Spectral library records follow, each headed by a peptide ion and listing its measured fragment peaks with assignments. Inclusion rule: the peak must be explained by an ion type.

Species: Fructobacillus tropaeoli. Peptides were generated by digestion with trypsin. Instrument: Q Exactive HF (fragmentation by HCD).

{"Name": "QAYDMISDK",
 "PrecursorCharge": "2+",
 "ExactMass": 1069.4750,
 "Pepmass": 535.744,
 "MZ": [84.04, 84.08, 86.10, 101.07, 104.05, 129.10, 130.09, 136.08, 147.11, 172.11, 182.09, 183.08, 200.10, 247.07, 262.14, 279.10, 331.16, 349.17, 410.14, 460.18, 461.17, 462.25, 526.74, 591.22, 593.29, 708.32],
 "h": [206, 221, 368, 130, 109, 386, 198, 999, 381, 194, 178, 104, 76, 41, 186, 134, 47, 462, 64, 150, 202, 186, 49, 110, 161, 127],
 "label": ["Imm-Q-NH3", "Imm-K-NH3", "Imm-L/I", "a1", "Imm-M", "y1-H2O", "y1-NH3", "Imm-Y", "y1", "a2", "b2-H2O", "b2-NH3", "b2", "int DM", "y2", "int YD", "y3-H2O", "y3", "int YDM", "b4-H2O", "b4-NH3", "y4", "prec-H2O++", "b5-H2O", "y5", "y6"]}
Match probability: 0.99

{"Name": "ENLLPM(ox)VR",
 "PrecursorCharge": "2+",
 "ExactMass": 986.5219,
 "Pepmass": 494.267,
 "MZ": [70.07, 72.08, 84.04, 86.10, 102.06, 175.12, 216.10, 226.08, 227.07, 244.09, 274.19, 339.17, 357.18, 454.28, 518.27, 567.36, 631.36],
 "h": [256, 128, 143, 999, 74, 42, 22, 134, 17, 220, 17, 103, 76, 399, 389, 62, 51],
 "label": ["Imm-P", "Imm-V", "Imm-E-H2O", "Imm-L/I", "a1", "y1", "a2", "b2-H2O", "b2-NH3", "b2", "y2", "b3-H2O", "b3", "y4-CH4SO", "y4", "y5-CH4SO", "y5"]}
Match probability: 0.99

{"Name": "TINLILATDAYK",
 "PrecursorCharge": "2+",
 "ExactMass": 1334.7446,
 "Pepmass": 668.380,
 "MZ": [74.06, 84.08, 86.10, 87.06, 88.04, 129.10, 130.09, 136.08, 147.11, 185.13, 187.14, 197.13, 200.14, 215.14, 217.08, 227.18, 228.13, 288.12, 310.18, 329.18, 341.22, 359.15, 381.21, 414.27, 424.26, 425.24, 442.27, 496.24, 597.29, 781.40],
 "h": [121, 72, 672, 78, 36, 108, 60, 64, 97, 28, 999, 25, 209, 297, 63, 29, 207, 33, 50, 343, 137, 37, 85, 51, 49, 28, 135, 40, 73, 100],
 "label": ["a1", "Imm-K-NH3", "Imm-L/I", "Imm-N", "Imm-D", "y1-H2O", "y1-NH3", "Imm-Y", "y1", "int LA", "a2", "b2-H2O", "int IN-CO", "b2", "int TD", "int LI", "int IN", "int ATD", "y2", "b3", "int INL", "int ATDA", "y3", "a4", "b4-H2O", "b4-NH3", "b4", "y4", "y5", "y7"]}
Match probability: 0.99

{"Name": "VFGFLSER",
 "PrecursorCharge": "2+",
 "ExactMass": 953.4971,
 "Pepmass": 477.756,
 "MZ": [72.08, 84.04, 86.10, 120.08, 158.09, 175.12, 177.10, 205.10, 217.08, 219.15, 247.14, 287.13, 304.16, 374.17, 391.19, 487.25, 504.28, 651.34, 708.37, 855.43],
 "h": [755, 35, 447, 999, 18, 94, 28, 34, 12, 417, 85, 11, 40, 33, 75, 12, 84, 44, 289, 24],
 "label": ["Imm-V", "Imm-E-H2O", "Imm-L/I", "Imm-F", "y1-NH3", "y1", "int FG-CO", "int FG", "int SE", "a2", "b2", "y2-NH3", "b3", "y3-NH3", "y3", "y4-NH3", "y4", "b6", "y6", "y7"]}
Match probability: 0.99